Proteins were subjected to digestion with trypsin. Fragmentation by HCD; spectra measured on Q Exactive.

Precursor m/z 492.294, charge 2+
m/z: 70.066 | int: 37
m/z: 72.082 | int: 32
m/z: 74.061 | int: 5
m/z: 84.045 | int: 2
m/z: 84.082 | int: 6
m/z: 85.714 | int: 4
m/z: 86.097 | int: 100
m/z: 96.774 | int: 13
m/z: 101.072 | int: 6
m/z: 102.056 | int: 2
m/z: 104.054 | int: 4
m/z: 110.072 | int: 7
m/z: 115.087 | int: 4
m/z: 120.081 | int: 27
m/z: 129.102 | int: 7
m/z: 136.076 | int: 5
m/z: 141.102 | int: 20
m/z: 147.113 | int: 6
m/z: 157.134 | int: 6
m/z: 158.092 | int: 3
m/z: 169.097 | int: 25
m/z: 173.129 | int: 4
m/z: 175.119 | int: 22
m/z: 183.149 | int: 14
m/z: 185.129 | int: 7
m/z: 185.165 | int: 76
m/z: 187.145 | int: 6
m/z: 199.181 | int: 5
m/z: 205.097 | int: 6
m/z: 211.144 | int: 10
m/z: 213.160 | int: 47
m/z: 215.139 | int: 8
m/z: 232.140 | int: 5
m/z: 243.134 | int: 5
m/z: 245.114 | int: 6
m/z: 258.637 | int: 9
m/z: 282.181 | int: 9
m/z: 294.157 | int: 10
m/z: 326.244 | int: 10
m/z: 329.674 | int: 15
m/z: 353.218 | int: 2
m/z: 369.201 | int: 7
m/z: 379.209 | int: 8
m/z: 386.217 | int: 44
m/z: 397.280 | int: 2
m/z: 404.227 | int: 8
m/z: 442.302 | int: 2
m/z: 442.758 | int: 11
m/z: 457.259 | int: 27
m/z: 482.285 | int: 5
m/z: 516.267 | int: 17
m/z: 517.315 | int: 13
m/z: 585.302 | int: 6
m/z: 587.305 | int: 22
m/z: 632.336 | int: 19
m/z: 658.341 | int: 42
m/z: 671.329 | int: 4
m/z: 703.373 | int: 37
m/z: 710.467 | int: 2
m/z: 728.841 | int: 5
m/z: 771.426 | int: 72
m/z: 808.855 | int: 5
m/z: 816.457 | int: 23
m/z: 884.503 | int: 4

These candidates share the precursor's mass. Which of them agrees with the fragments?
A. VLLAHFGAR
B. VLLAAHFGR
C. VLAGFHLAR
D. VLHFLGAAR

VLLAAHFGR, choice B.

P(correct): 99%
Fragment annotation: {"y1": 175.119, "y2": 232.140, "y3": 379.209, "y4": 516.267, "y4 2+": 258.637, "y5": 587.305, "y5 2+": 294.157, "y6": 658.341, "y6 2+": 329.674, "y7": 771.426, "y7 2+": 386.217, "y8": 884.503, "y8 2+": 442.758, "b2": 213.160, "b3": 326.244, "b4": 397.280, "y1-NH3": 158.092, "a2": 185.165, "LA-CO internal": 157.134, "LA internal": 185.129, "FG internal": 205.097, "imm(V)": 72.082, "imm(L/I)": 86.097, "imm(H)": 110.072, "imm(F)": 120.081}